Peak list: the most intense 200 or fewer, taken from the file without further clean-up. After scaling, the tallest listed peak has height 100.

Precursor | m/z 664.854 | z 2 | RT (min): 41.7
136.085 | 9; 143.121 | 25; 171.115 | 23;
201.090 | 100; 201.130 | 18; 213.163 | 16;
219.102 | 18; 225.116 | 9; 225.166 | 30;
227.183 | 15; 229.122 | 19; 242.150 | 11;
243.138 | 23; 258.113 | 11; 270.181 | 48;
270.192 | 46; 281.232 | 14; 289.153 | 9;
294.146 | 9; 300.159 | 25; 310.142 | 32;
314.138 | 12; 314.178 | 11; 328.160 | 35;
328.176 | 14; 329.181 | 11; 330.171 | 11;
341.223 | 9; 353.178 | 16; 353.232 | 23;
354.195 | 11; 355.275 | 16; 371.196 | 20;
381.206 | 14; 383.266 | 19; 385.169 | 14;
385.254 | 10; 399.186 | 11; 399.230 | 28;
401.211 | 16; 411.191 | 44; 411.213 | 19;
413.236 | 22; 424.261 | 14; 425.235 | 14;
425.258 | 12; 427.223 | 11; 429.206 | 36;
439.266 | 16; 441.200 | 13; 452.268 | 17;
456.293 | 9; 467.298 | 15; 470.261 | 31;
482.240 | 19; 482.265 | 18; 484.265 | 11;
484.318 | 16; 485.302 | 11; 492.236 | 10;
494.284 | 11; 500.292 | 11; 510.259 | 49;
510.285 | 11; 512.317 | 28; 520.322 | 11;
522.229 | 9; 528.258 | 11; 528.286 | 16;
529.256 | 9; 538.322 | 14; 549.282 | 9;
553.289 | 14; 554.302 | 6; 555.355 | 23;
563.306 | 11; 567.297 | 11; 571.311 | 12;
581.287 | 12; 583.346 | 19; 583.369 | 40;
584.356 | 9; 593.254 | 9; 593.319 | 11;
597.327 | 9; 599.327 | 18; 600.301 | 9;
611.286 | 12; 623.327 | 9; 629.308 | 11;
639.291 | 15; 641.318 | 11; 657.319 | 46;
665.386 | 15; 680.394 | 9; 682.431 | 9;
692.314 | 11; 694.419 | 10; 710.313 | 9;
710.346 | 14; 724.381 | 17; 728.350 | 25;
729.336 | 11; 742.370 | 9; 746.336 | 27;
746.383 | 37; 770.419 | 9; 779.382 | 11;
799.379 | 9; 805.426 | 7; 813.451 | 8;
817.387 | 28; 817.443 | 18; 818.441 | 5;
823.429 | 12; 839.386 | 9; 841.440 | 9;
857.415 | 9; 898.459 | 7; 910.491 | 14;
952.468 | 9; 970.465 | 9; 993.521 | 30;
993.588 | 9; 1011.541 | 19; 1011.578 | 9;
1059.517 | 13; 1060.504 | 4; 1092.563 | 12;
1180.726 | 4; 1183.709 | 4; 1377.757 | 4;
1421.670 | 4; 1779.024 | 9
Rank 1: GLVLEAPTETVEA
Est. probability: 99%
Mods: none
Calculated monoisotopic mass: 1327.6871 Da
Intensity explained: 31%
Bond coverage: 9 of 12
Fragment annotation:
ion	m/z
y2	219.102
y7	746.336
y8	817.387
y10	1059.517
b2	171.115
b3	270.181
b4	383.266
b5	512.317
b6	583.346
b7	680.394
b9	910.491
b10	1011.541
y2-H2O	201.090
y3-H2O	300.159
y4-H2O	401.211
y7-H2O	728.350
y8-H2O	799.379
b5-H2O	494.284
b10-H2O	993.521
b11-H2O	1092.563
a2	143.121
a4	355.275
a5	484.318
a6	555.355
int. ETV	330.171
int. EAPT	399.186
int. VLEA	413.236
int. PTETVE	657.319
b6 13C	584.356
y10 13C	1060.504

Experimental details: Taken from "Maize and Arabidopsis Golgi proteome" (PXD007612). Species in the dataset: Arabidopsis thaliana and Zea mays. The protease used was trypsin. Mass spectrometer used: TripleTOF 5600.